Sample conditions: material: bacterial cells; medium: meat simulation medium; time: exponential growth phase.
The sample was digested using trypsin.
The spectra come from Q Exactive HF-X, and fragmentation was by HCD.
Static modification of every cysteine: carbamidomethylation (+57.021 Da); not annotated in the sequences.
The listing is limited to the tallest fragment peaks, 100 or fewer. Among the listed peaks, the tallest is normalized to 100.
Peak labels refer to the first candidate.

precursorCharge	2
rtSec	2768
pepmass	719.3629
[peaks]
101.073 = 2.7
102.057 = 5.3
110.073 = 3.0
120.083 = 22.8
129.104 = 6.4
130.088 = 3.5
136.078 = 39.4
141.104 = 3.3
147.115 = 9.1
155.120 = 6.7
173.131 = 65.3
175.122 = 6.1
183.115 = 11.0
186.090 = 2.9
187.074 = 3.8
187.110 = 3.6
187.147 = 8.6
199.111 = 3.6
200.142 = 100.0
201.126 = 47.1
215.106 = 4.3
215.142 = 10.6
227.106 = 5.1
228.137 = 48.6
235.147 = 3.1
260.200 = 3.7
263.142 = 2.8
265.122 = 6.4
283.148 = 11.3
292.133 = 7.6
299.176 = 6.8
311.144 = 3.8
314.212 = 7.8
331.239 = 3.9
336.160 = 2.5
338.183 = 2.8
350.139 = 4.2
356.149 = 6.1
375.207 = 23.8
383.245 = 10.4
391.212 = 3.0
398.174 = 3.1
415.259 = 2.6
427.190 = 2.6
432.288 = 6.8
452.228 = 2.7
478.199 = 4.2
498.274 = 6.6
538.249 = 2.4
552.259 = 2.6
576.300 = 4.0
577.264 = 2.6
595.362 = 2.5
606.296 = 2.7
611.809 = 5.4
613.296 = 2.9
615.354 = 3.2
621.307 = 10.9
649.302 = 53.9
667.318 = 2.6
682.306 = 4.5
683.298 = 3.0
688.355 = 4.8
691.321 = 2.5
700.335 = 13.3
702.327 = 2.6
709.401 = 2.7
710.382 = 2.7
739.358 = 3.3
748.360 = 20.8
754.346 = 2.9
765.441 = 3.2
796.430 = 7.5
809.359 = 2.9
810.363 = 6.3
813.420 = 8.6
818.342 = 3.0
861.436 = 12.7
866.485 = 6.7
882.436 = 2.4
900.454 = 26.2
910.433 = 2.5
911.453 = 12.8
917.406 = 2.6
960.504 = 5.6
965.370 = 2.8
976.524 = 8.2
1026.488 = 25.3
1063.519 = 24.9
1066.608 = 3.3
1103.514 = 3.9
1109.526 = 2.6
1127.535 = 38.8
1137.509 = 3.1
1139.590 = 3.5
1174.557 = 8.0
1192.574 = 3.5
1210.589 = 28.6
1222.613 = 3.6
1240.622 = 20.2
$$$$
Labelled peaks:
147.115	y1 +K
383.245	y3 +HV
498.274	y4 +D
613.296	y5 +D
700.335	y6 +S
813.420	y7 +L
900.454	y8 +S
1063.519	y9 +Y
1210.589	y10 +F
228.137	b2 +NI
375.207	b3 +F
129.104	y1-H2O
130.088	y1-NH3
882.436	y8-H2O
1192.574	y10-H2O
200.142	a2
398.174	internal-FYS
110.073	imm. H
120.083	imm. F
136.078	imm. Y
Peptide: NIFYSLSDDHVK
Match confidence: 99%
Modifications: none; Elemental formula: C65H96N16O21; Calculated monoisotopic mass: 1436.6936 Da; Precursor mass error: +12.3 ppm; Explained intensity: 39%; Cleavages seen: 9 of 11; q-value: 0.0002; Source protein: Metalloregulator ArsR/SmtB family transcription factor (RAK27_07740, A0AAW9K5N7); Position in protein: 90-101; Order not shown by the fragments: N1-I2, H10-V11